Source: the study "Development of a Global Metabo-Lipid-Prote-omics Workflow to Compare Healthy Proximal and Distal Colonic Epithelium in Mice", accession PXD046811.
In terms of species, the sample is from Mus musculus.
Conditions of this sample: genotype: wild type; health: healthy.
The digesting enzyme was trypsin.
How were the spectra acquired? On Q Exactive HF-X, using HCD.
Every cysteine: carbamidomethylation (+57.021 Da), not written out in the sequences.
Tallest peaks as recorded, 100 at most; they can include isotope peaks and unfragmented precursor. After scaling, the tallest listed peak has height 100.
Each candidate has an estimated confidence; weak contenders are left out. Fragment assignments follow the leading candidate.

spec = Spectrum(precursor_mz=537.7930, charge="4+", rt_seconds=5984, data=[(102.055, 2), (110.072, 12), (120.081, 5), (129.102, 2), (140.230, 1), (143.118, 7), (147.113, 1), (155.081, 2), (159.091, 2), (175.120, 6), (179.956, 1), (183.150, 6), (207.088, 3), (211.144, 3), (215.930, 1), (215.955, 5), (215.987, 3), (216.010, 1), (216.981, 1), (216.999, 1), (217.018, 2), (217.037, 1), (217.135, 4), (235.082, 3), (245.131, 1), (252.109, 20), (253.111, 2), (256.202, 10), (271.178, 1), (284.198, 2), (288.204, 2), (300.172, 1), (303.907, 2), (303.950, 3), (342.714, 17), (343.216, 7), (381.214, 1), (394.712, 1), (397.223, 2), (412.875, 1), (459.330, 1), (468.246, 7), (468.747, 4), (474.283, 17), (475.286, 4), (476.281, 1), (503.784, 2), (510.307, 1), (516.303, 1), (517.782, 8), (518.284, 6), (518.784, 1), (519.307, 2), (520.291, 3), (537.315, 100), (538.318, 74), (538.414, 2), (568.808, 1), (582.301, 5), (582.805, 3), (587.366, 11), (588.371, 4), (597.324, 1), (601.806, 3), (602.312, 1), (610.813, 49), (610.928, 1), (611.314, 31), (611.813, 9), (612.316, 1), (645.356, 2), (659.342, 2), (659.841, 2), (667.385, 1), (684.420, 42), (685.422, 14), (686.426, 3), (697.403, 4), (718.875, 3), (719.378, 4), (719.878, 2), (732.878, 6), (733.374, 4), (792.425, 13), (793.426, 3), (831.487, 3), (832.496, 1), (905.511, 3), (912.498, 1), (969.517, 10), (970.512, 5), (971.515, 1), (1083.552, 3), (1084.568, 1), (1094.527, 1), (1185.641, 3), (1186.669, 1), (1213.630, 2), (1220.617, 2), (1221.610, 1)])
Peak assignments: 175.120 -> y1 +R; 288.204 -> y2 +L; 474.283 -> y3 +W; 587.366 -> y4 +L; 684.420 -> y5 +P; 342.714 -> y5^2; 831.487 -> y6 +F; 252.109 -> b2 +HN; 394.712 -> b7^2; 468.246 -> b8^2 +F; 517.782 -> b9^2 +V; 582.301 -> b10^2 +E; 1220.617 -> b11 +G; 610.813 -> b11^2; 659.342 -> b12^2 +P; 732.878 -> b13^2 +F; 271.178 -> y2-17; 235.082 -> b2-17; 601.806 -> b11-18^2; 155.081 -> GP internal; 183.150 -> PL-28 internal; 211.144 -> PL internal; 217.135 -> PF-28 internal; 245.131 -> PF internal; 300.172 -> LW internal; 397.223 -> PLW internal; 510.307 -> PLWL internal; 537.315 -> PSRPV internal; 102.055 -> immonium E; 110.072 -> immonium H; 120.081 -> immonium F; 159.091 -> immonium W; 253.111 -> b2 iso1; 343.216 -> y5^2 iso1; 468.747 -> b8^2 iso1; 475.286 -> y3 iso1; 518.284 -> b9^2 iso1; 518.784 -> b9^2 iso2; 538.318 -> PSRPV internal iso1; 582.805 -> b10^2 iso1; 588.371 -> y4 iso1; 602.312 -> b11-18^2 iso1; 611.314 -> b11^2 iso1; 611.813 -> b11^2 iso2; 612.316 -> b11^2 iso3; 659.841 -> b12^2 iso1; 685.422 -> y5 iso1; 686.426 -> y5 iso2; 733.374 -> b13^2 iso1; 832.496 -> y6 iso1; 1221.610 -> b11 iso1
Candidates: {"HNPSRPVFVEGPFPLWLR": "99%"}
Mods: none | Formula: C103H150N28O23 | Calculated monoisotopic mass: 2147.1429 Da | Share of listed intensity explained: 80% | Cleavages seen: 12 of 17 | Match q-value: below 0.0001 | Source protein: Evolutionarily conserved signaling intermediate in Toll pathway, mitochondrial (Ecsit, Q9QZH6) | Stretches of unproven order: H1-N2, P3-V7